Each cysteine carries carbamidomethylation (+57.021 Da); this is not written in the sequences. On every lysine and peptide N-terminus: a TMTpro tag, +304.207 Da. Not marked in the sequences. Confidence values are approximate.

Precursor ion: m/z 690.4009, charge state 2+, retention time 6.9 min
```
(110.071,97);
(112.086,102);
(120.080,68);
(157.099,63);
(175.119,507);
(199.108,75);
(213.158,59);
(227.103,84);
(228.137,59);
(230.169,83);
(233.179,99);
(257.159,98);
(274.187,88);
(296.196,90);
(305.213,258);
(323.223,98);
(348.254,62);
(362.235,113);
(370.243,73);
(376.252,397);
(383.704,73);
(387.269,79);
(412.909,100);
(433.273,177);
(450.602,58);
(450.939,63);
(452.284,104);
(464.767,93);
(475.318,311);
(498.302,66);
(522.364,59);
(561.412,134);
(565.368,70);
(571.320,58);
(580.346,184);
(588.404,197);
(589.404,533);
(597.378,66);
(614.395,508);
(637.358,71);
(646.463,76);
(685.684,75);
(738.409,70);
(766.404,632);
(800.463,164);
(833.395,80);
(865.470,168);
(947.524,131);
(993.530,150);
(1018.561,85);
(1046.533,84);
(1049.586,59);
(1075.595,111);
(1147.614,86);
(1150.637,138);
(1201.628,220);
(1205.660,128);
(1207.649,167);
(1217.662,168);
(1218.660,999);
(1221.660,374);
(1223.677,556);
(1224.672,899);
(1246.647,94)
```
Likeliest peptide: GAFGEVQLVR
Probability correct: 99%
PTMs: only the fixed ones
Error: -1.5 ppm
Matched intensity: 34%
Stretches of unproven order: none
Peak assignments: 766.404 -> b5, 614.395 -> y5, 175.119 -> y1, 305.213 -> intact tag, 580.346 -> b3, 433.273 -> b2, 865.470 -> b6, 800.463 -> y7, 993.530 -> b7, 947.524 -> y8, 362.235 -> b1, 112.086 -> Imm-R-17, 257.159 -> y2-17, 274.187 -> y2, 1018.561 -> y9, 387.269 -> y3, 370.243 -> y3-17, 637.358 -> b4, 738.409 -> a5, 120.080 -> Imm-F, 597.378 -> y5-17, 498.302 -> y4-17

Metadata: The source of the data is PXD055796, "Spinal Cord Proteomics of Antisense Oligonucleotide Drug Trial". Taxonomy: Homo sapiens. Protease for the digest: trypsin. Instrument = Orbitrap Astral; fragmentation = HCD.